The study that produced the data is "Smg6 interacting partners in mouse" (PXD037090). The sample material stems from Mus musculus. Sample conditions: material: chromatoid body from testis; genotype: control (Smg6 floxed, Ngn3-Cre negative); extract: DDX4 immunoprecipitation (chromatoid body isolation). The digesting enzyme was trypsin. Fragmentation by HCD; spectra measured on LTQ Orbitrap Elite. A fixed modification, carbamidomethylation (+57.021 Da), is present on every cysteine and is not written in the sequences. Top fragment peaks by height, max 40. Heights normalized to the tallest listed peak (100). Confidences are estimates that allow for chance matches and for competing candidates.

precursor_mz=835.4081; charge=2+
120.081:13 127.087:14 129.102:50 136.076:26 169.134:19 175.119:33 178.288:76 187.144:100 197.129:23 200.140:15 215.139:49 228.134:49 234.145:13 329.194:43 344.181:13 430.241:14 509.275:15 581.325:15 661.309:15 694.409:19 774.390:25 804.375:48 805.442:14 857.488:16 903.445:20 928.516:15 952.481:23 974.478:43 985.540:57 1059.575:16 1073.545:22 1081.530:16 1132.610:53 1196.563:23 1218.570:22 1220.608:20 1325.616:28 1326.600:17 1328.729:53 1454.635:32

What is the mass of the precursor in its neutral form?
First m/z − 1.00728, then × 2: 1668.802 Da.

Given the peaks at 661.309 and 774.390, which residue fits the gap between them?
A difference of 113.081 is observed; it matches leucine or isoleucine (L/I), residue mass 113.084.

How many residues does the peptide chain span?
Residues: 15.

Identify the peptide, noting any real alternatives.
[Gln->pyro-Glu]-QIVQGCNILCATPGR [99%]

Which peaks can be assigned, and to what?
329.194 y3, 175.119 y1, 774.390 y7, 197.129 a2, 1218.570 y11, 509.275 b5, 661.309 y6, 430.241 y4

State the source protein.
ATP-dependent RNA helicase DDX4 (Ddx4, Q61496), residues 384 to 398.